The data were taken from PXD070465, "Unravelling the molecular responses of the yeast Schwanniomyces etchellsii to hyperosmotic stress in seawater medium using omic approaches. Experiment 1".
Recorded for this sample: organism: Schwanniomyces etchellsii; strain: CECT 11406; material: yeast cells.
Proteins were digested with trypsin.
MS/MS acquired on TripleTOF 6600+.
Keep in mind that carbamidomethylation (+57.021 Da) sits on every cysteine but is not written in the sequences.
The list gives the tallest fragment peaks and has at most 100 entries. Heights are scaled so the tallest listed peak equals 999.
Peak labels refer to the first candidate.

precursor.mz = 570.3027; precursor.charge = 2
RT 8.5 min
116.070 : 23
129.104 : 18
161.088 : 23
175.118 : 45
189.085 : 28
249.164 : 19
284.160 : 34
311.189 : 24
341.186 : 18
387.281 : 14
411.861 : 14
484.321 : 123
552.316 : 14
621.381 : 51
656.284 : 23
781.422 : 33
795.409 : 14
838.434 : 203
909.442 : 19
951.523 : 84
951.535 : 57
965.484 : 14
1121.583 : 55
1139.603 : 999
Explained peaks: 175.118 = y1 +R | 484.321 = y4 +PIV | 621.381 = y5 +H | 311.189 = y5++ | 781.422 = y6 +C | 838.434 = y7 +G | 951.523 = y8 +I | 189.085 = b2 +ST | 656.284 = b6 | 965.484 = b9 +PIV | 284.160 = b3-H2O | 341.186 = b4-H2O | 1139.603 = parent
Top candidate: STIGCHPIVR
Reliability: 99%
Error: -0.8 ppm | Matched intensity: 86% | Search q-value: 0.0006 | Residues the ladder does not order: S1-T2, P7-V9